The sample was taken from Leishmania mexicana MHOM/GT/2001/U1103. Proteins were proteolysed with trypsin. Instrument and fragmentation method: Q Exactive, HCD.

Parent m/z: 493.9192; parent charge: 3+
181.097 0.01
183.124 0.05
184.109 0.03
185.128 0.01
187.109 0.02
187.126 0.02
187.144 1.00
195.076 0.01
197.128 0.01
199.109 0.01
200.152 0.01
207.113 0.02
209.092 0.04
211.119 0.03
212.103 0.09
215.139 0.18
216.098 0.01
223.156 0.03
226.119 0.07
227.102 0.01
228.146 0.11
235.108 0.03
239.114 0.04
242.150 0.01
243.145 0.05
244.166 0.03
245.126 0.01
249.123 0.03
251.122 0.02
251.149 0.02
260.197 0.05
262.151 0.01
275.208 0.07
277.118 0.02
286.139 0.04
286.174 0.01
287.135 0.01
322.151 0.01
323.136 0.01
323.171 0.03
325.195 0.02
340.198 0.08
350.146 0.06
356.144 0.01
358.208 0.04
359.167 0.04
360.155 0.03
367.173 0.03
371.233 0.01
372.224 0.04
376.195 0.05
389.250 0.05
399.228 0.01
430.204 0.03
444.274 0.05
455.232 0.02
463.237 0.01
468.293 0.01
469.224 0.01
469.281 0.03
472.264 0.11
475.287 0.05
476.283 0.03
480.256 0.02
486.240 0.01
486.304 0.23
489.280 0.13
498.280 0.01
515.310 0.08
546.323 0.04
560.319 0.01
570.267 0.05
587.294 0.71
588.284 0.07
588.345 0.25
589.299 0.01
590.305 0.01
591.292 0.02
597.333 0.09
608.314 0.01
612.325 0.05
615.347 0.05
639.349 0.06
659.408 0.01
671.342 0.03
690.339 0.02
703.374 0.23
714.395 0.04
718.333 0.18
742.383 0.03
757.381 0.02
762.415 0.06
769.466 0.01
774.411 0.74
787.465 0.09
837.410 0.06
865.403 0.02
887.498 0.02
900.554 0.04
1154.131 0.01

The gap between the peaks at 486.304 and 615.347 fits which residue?
The gap is 129.043, which matches glutamate (E), residue mass 129.043.

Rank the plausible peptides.
#1 RAPFDMFEPNKK [99%]

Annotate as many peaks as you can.
587.294 b5, 486.304 y4, 718.333 b6, 472.264 b4, 228.146 b2, 597.333 y5-H2O, 340.198 int(PNK), 275.208 y2, 837.410 a7, 762.415 y6, 444.274 a4, 389.250 y3, 615.347 y5, 570.267 b5-NH3, 372.224 y3-NH3, 211.119 b2-NH3, 360.155 int(PFD), 469.281 y4-NH3, 325.195 b3, 865.403 b7, 690.339 a6, 200.152 a2, 468.293 y4-H2O
Apparently also in the isolation window: TLADVLNSR (2+), giving 215.139 b2, 262.151 y2, 286.174 b3, 376.195 y3, 489.280 y4, 588.345 y5, 703.374 y6, 774.411 y7, 887.498 y8